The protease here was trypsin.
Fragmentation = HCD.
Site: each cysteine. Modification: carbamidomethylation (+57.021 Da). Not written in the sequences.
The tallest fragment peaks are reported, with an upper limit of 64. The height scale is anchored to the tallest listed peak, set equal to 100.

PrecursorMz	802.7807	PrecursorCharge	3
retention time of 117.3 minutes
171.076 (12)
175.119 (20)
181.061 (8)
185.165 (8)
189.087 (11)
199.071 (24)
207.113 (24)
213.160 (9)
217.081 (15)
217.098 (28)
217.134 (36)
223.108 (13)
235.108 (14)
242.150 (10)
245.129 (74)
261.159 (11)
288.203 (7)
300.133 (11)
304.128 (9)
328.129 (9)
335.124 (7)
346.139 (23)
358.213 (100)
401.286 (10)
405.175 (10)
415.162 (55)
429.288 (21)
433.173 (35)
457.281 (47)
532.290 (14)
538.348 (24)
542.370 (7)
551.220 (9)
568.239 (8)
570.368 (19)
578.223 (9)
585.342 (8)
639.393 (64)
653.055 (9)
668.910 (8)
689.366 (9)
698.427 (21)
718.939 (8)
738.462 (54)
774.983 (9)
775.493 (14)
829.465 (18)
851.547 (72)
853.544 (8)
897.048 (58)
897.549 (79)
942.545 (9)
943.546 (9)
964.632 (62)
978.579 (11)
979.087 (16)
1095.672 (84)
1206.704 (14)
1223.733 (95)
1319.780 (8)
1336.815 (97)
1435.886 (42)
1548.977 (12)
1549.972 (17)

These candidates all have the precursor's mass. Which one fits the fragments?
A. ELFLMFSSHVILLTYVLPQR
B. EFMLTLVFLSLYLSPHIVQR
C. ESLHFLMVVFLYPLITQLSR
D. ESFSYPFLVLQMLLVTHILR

Answer: D

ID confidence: 0.99
What each peak is: int. PFL 358.213, y11 1336.815, y10 1223.733, y9 1095.672, y15^2 13C 897.549, int. PF 245.129, y7 851.547, y5 639.393, y8 964.632, y15^2 897.048, y6 738.462, int. PFLV 457.281, y12 1435.886, int. PF-CO 217.134, b4-H2O 433.173, int. SF-H2O 217.098, b2-H2O 199.071, y4 538.348, int. SF-CO 207.113, b3-H2O 346.139, int. PFLVLQ 698.427, y1 175.119, int. PFLVL 570.368, y13 13C 1549.972, y16^2 13C 979.087, b2 217.081, int. SF 235.108, y10-NH3 1206.704, y13 1548.977, y16^2 978.579, a2 189.087, int. FL 261.159, int. LQ 242.150, y3 401.286, y13^2 774.983, int. LV 213.160, int. LV-CO 185.165, y11-NH3 1319.780, y11^2 668.910, y2 288.203